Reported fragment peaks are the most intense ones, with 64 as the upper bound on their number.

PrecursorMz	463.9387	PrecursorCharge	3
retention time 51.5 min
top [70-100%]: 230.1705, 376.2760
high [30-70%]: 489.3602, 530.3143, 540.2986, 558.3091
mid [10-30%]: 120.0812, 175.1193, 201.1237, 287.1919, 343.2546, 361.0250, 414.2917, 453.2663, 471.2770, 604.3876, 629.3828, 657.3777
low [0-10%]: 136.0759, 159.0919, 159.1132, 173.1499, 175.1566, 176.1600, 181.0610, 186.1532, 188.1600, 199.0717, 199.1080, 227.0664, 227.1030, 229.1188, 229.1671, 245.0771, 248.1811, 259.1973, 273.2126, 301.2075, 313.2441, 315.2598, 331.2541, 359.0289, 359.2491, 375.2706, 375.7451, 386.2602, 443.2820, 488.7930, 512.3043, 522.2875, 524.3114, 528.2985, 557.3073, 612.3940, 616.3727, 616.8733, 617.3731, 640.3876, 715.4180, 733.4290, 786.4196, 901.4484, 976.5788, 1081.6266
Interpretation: [TMT6plex]-GPSSVEDIK[TMT6plex]
Chance of being right: 0.99
Runners-up: nothing close
Modified residues: a TMT 6/10/11-plex tag on the N-terminus and a TMT 6/10/11-plex tag on K9; Chemical formula: C55[13C]8H106N12[15N]2O20; Share of listed intensity explained: 73%; Cleavages seen: 7 of 8; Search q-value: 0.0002; Protein: Nucleophosmin (Npm1, Q61937); Organism: Mus musculus; Neutral mass: 1388.794 Da; Residues the ladder does not order: P2-S3
Marked peaks:
y1: 376.28
y2: 489.36
y3: 604.39
y4: 733.43
b1: 287.19
b3: 471.28
b4: 558.31
b5: 657.38
b6: 786.42
b7: 901.45
y1-NH3: 359.25
y4-H2O: 715.42
b3-H2O: 453.27
b4-H2O: 540.30
a1: 259.20
a3: 443.28
a4: 530.31
a5: 629.38
int VE-CO: 201.12
int ED-H2O: 227.07
int VE: 229.12
int ED: 245.08
tag ion: 230.17

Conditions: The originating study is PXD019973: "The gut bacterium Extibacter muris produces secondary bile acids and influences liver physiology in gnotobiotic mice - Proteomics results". The sample originates from Mus musculus. The sample: material: liver. The peptides result from digestion with trypsin. Instrument = Q Exactive HF.